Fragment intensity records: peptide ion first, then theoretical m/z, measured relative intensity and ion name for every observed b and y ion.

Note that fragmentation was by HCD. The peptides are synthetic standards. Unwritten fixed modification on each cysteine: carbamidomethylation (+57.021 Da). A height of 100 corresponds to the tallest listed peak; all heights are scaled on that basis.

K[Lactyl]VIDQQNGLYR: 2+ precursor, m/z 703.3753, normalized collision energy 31
mz:1205.627 int:1 = y10
mz:784.420 int:1 = b6
mz:656.361 int:6 = b5
mz:622.331 int:3 = y5
mz:603.317 int:2 = y10++
mz:528.303 int:10 = b4
mz:508.288 int:69 = y4
mz:478.246 int:1 = b8++
mz:451.266 int:5 = y3
mz:413.276 int:28 = b3
mz:338.182 int:11 = y2
mz:300.192 int:100 = b2
mz:175.119 int:27 = y1

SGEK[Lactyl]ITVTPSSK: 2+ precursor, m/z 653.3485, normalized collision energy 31
mz:1218.658 int:1 = y11
mz:1161.636 int:1 = y10
mz:1032.594 int:11 = y9
mz:888.467 int:2 = b8
mz:832.477 int:65 = y8
mz:787.420 int:2 = b7
mz:719.393 int:100 = y7
mz:688.351 int:6 = b6
mz:618.346 int:19 = y6
mz:587.304 int:10 = b5
mz:581.322 int:2 = y10++
mz:519.277 int:49 = y5
mz:516.800 int:2 = y9++
mz:474.219 int:69 = b4
mz:444.737 int:1 = b8++
mz:418.230 int:99 = y4
mz:394.213 int:1 = b7++
mz:321.177 int:5 = y3
mz:274.103 int:20 = b3
mz:234.145 int:7 = y2
mz:147.113 int:13 = y1
mz:145.061 int:15 = b2

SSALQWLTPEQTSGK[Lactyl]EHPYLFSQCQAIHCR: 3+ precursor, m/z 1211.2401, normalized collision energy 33
mz:1260.081 int:13 = y20++
mz:887.462 int:13 = b8
mz:786.414 int:12 = b7
mz:673.330 int:36 = b6
mz:487.251 int:23 = b5
mz:359.193 int:62 = b4
mz:246.108 int:100 = b3
mz:175.119 int:36 = y1
mz:175.071 int:11 = b2

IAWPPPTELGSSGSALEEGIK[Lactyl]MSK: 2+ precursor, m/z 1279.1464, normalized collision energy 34
mz:1094.046 int:26 = y21++
mz:864.450 int:24 = y7
mz:735.407 int:47 = y6
mz:565.301 int:100 = y4
mz:365.185 int:70 = y3
mz:234.145 int:61 = y2
mz:185.128 int:26 = b2
mz:147.113 int:33 = y1

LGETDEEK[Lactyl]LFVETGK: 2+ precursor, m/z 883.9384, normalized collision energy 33
mz:1467.721 int:19 = y12
mz:1366.674 int:34 = y11
mz:1251.647 int:31 = y10
mz:1122.604 int:41 = y9
mz:1087.515 int:10 = b9
mz:993.562 int:46 = y8
mz:974.431 int:16 = b8
mz:793.445 int:75 = y7
mz:774.315 int:7 = b7
mz:680.361 int:100 = y6
mz:533.293 int:67 = y5
mz:516.230 int:12 = b5
mz:434.225 int:84 = y4
mz:401.203 int:8 = b4
mz:305.182 int:83 = y3
mz:300.155 int:29 = b3
mz:204.134 int:42 = y2
mz:171.113 int:40 = b2
mz:147.113 int:27 = y1

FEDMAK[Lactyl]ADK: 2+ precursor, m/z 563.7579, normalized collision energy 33
mz:979.440 int:33 = y8
mz:850.398 int:100 = y7
mz:735.371 int:27 = y6
mz:604.330 int:33 = y5
mz:533.293 int:27 = y4
mz:490.224 int:2 = y8++
mz:392.145 int:29 = b3
mz:333.177 int:35 = y3
mz:277.118 int:34 = b2
mz:262.140 int:12 = y2
mz:147.113 int:28 = y1

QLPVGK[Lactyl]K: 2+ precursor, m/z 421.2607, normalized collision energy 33
mz:713.456 int:1 = y6
mz:600.372 int:100 = y5
mz:503.319 int:41 = y4
mz:404.250 int:74 = y3
mz:347.229 int:16 = y2
mz:339.203 int:1 = b3
mz:300.689 int:44 = y5++
mz:242.150 int:11 = b2
mz:147.113 int:17 = y1

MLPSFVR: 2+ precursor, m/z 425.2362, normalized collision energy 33
mz:718.425 int:3 = y6
mz:605.341 int:100 = y5
mz:508.288 int:54 = y4
mz:421.256 int:15 = y3
mz:303.174 int:23 = y5++
mz:274.187 int:3 = y2
mz:245.132 int:5 = b2
mz:175.119 int:20 = y1

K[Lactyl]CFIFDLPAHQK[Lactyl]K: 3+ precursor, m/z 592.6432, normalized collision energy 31
mz:1268.700 int:2 = y10
mz:1155.616 int:30 = y9
mz:1008.547 int:16 = y8
mz:893.520 int:10 = y7
mz:815.408 int:1 = b12++
mz:780.436 int:100 = y6
mz:708.388 int:7 = y11++
mz:683.383 int:40 = y5
mz:634.854 int:20 = y10++
mz:621.307 int:2 = b4
mz:612.346 int:26 = y4
mz:578.311 int:36 = y9++
mz:547.273 int:5 = b8++
mz:504.777 int:5 = y8++
mz:475.287 int:9 = y3
mz:447.264 int:33 = y7++
mz:442.205 int:1 = b6++
mz:390.722 int:67 = y6++
mz:347.229 int:18 = y2
mz:342.195 int:13 = y5++
mz:306.677 int:21 = y4++
mz:238.147 int:1 = y3++
mz:147.113 int:30 = y1